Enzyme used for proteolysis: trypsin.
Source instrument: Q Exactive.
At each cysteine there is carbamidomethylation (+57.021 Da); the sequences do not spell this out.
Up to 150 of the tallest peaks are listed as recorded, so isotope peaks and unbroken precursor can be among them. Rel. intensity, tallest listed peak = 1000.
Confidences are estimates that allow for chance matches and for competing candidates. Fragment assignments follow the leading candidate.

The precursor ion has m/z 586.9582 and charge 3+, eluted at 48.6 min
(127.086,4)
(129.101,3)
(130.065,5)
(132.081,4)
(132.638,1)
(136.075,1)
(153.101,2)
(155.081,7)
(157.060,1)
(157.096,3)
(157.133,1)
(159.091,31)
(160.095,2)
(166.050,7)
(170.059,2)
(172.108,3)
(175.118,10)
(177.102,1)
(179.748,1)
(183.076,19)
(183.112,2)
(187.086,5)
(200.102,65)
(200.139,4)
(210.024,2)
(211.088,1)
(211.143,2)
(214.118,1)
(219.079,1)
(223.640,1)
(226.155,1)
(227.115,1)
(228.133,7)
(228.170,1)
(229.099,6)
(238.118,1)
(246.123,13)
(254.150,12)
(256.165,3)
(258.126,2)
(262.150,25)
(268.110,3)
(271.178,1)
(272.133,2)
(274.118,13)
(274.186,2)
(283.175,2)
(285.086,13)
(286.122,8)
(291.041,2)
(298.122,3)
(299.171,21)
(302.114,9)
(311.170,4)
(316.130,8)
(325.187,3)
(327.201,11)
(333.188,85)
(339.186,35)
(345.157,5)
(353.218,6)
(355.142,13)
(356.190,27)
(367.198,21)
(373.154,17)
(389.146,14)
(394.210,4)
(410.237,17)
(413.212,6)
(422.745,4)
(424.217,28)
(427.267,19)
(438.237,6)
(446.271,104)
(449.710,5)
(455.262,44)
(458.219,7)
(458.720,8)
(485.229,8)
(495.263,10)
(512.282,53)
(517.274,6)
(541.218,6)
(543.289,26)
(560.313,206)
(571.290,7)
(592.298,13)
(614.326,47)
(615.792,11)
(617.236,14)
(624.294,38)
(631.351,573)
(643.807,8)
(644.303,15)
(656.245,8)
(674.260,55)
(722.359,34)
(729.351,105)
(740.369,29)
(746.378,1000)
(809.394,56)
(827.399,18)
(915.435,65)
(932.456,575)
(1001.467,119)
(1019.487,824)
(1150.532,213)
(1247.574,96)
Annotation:
internal-GP-CO 127.086
internal-VG-CO 129.101
internal-GP 155.081
internal-VG 157.096
immonium W 159.091
immonium W 13C 160.095
a_2 172.108
y_1 175.118
b_2-NH3 183.076
b_2 200.102
internal-QV-CO 200.139
internal-GVG 214.118
internal-MS 219.079
y_4^2 223.640
internal-QV 228.133
internal-PM 229.099
internal-SW-CO 246.123
internal-VGP 254.150
internal-VGV 256.165
y_2 262.150
a_3 271.178
internal-SW 274.118
internal-GPM 286.122
internal-PMS-H2O 298.122
b_3 299.171
internal-WD 302.114
internal-GVGP 311.170
internal-PMS 316.130
y_3 333.188
b_4 356.190
internal-GPMS 373.154
internal-SWD 389.146
a_5 427.267
b_5-NH3 438.237
y_4 446.271
b_5 455.262
y_8-NH3^2 458.219
y_8-NH3^2 13C 458.720
b_6 512.282
y_5-NH3 543.289
y_5 560.313
y_6-NH3 614.326
internal-PMSWD 617.236
y_11^2 624.294
y_6 631.351
b_8-H2O 722.359
y_7-NH3 729.351
b_8 740.369
y_7 746.378
b_9-H2O 809.394
b_9 827.399
y_8-NH3 915.435
y_8 932.456
y_9 1019.487
y_10 1150.532
y_11 1247.574
First choice: AQVGVGPMSWDANLASR, probability 0.99
Modifications: none; Chemical formula: C75H119N23O24S; Calculated mass: 1757.8519 Da; Explained intensity: 90%